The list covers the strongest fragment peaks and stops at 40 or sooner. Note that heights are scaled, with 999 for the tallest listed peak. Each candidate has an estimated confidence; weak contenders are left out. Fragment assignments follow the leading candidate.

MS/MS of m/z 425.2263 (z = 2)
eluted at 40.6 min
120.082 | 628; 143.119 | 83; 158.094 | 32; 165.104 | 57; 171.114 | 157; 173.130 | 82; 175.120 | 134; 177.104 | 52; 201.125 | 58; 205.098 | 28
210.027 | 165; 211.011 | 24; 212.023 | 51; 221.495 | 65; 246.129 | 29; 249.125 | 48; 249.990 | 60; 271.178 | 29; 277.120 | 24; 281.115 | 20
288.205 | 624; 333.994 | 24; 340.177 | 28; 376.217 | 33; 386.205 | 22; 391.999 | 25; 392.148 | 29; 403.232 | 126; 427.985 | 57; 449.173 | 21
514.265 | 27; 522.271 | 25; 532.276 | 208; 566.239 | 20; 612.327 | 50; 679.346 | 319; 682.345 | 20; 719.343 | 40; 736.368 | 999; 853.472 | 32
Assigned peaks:
mz,ion
120.082,imm(F)
143.119,a2
158.094,y1-NH3
171.114,b2
175.120,y1
177.104,GF-CO internal
205.098,GF internal
249.125,FE-CO internal
271.178,y2-NH3
277.120,FE internal
288.205,y2
340.177,y5²⁺
386.205,y3-NH3
392.148,FED internal
403.232,y3
449.173,GFED internal
514.265,y4-H2O
532.276,y4
679.346,y5
719.343,y6-NH3
736.368,y6
Sequence: LGFEDLR, 0.99
Elemental formula: C38H60N10O12; Monoisotopic mass: 848.4392 Da; Mass error: -1.4 ppm; Explained intensity: 80%; Bonds covered: 6 of 6; From protein: THO complex subunit 1 (LOC113497534, A0A7E5VXS5); Precursor neutral mass: 848.438 Da

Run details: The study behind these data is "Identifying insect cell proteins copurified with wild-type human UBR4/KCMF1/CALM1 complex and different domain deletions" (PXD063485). Sample species: Trichoplusia ni. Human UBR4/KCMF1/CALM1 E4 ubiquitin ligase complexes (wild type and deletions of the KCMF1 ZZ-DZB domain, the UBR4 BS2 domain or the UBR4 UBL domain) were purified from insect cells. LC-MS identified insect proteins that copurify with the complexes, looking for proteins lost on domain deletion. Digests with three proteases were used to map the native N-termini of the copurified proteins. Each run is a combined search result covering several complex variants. Conditions of this sample: strain: High Five cells; material: purified recombinant human UBR4/KCMF1/CALM1 complex with copurified insect proteins; extract: HisTrap affinity and size-exclusion purification. Protease used: trypsin. Instrument: Orbitrap Exploris 480; fragmentation: HCD.